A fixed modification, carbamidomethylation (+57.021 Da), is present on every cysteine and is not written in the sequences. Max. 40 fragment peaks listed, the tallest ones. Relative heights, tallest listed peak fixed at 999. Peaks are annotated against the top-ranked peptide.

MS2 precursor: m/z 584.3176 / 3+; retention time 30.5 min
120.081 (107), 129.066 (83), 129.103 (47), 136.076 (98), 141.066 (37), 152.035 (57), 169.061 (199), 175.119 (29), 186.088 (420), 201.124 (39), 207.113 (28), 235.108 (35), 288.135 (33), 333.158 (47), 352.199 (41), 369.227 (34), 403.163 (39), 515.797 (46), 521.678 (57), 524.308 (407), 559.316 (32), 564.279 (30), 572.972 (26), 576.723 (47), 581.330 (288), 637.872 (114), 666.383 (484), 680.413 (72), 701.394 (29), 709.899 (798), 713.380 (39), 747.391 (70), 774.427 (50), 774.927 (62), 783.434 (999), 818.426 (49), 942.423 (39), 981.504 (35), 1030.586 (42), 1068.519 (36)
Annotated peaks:
y1+	175.119
y3+	369.227
y6+	680.413
y10++	524.308
y11++	581.330
y12++	637.872
y13++	666.383
y14++	709.899
y15++	783.434
b2+	186.088
b3+	333.158
y3-NH3+	352.199
y10-NH3+	1030.586
y10-NH3++	515.797
y15-H2O++	774.427
y15-NH3++	774.927
b2-NH3+	169.061
b4-NH3+	403.163
FS-CO internal	207.113
FS internal	235.108
imm. F	120.081
Best hit: GQFSGLNPGGRPITPPR (prob. 99%)
Elemental formula: C77H123N25O22
Calculated monoisotopic mass: 1749.9275 Da
Error: +2.0 ppm
Share of listed intensity explained: 83%
Source protein: Serine/threonine-protein phosphatase PP1-alpha catalytic subunit (PPP1CA, P62136)
Position in protein: 307-323
Taxon: Homo sapiens
Measured neutral mass: 1749.931 Da

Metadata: Origin (species): Homo sapiens. The peptide ions were fragmented by HCD.